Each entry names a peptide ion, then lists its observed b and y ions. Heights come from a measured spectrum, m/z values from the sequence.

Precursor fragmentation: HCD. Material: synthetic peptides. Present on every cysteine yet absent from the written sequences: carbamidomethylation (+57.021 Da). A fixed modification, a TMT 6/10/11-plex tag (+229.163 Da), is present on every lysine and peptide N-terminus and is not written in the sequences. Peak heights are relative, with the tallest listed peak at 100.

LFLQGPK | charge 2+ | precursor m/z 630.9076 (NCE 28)
329.708=1 y4(2+)
343.254=82 b1
376.276=14 y1
473.328=50 y2
490.323=76 b2
530.350=100 y3
603.407=56 b3
658.409=51 y4
731.465=65 b4
771.493=50 y5
788.487=31 b5
918.561=79 y6

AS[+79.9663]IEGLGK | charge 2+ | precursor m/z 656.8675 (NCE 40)
301.207=98 b1
376.276=41 y1
433.297=96 y2
468.206=13 b2
546.381=26 y3
603.403=100 y4
710.332=7 b4
732.445=51 y5
767.354=3 b5
845.529=28 y6
880.438=2 b6

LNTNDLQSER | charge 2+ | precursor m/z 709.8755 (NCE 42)
175.119=100 y1
304.162=10 y2
343.254=39 b1
391.194=11 y3
457.297=24 b2
519.252=6 y4
558.345=8 b3
632.336=57 y5
672.388=7 b4
747.363=4 y6
787.415=60 b5
861.406=4 y7
900.499=9 b6
962.454=4 y8
1028.557=3 b7
1076.497=6 y9

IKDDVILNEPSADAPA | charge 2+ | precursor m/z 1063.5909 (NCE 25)
187.108=19 y2
258.145=4 y3
628.294=18 y7
685.426=4 b8(2+)
749.948=27 b9(2+)
757.336=2 y8
798.474=4 b10(2+)
815.539=5 b3
841.990=7 b11(2+)
871.379=1 y9
877.509=10 b12(2+)
930.566=5 b4
935.022=69 b13(2+)
970.541=100 b14(2+)
984.463=2 y10
1019.067=2 b15(2+)
1029.635=3 b5
1142.719=7 b6
1255.803=5 b7
1369.846=3 b8
1498.888=11 b9
1940.074=1 b14

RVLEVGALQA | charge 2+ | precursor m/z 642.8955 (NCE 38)
218.114=16 y2
331.198=4 y3
386.271=7 b1
413.771=6 b5(2+)
442.282=42 b6(2+)
477.800=100 b7(2+)
485.340=2 b2
534.342=49 b8(2+)
598.372=37 b9(2+)
727.466=15 b4
826.535=5 b5
883.556=17 b6
954.593=44 b7
1067.677=20 b8